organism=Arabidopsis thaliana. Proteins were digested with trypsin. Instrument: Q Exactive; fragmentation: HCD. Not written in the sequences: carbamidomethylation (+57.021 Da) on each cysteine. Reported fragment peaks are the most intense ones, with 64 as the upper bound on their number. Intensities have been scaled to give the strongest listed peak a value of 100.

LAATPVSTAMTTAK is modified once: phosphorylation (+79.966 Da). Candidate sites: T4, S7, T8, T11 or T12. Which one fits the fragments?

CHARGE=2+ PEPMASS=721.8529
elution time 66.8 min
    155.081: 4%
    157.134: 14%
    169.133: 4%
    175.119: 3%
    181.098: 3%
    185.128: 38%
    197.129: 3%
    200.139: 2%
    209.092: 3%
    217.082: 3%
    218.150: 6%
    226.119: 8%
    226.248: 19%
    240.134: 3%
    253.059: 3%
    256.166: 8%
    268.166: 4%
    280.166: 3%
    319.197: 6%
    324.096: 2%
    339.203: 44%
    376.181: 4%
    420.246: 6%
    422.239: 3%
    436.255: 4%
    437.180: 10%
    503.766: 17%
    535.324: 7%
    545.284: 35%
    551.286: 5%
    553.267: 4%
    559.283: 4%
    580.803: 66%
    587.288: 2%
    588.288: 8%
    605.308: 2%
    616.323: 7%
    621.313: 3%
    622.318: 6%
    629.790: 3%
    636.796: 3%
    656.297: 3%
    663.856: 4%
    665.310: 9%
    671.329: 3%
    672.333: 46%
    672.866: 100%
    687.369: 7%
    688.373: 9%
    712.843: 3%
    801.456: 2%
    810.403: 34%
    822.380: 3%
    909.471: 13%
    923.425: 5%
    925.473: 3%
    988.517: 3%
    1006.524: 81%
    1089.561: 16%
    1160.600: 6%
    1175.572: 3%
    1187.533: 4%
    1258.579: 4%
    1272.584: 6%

The modification is on T4: LAAT(ph)PVSTAMTTAK. A fit to y10++ at 503.766, y8 at 810.403 and y10 at 1006.524 is obtained with T4 and not with S7. The fragment evidence, y10++ at 503.766, y8 at 810.403 and y10 at 1006.524, agrees with T4 but not with T8. Supporting ion data: y10++ at 503.766, y8 at 810.403 and y10 at 1006.524. Fit: T4, not T11.

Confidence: near certain, 99%
Fragment assignments: 157.134 a2, 169.133 PV-CO internal, 185.128 b2, 197.129 PV internal, 200.139 y2-H2O, 218.150 y2, 253.059 AT(ph) internal, 256.166 b3, 319.197 y3, 324.096 AAT(ph) internal, 339.203 b4-H3PO4, 420.246 y4, 436.255 b5-H3PO4, 437.180 b4, 503.766 y10++, 535.324 b6-H3PO4, 545.284 y11-H3PO4++, 551.286 y5, 580.803 y12-H3PO4++, 587.288 PVSTAM internal, 616.323 y13-H3PO4++, 622.318 y6, 629.790 y12++, 665.310 y13++, 672.866 precursor-H3PO4++, 712.843 precursor-H2O++, 810.403 y8, 909.471 y9, 925.473 b10-H3PO4, 988.517 y10-H2O, 1006.524 y10, 1089.561 y11-H3PO4, 1160.600 y12-H3PO4, 1187.533 y11, 1258.579 y12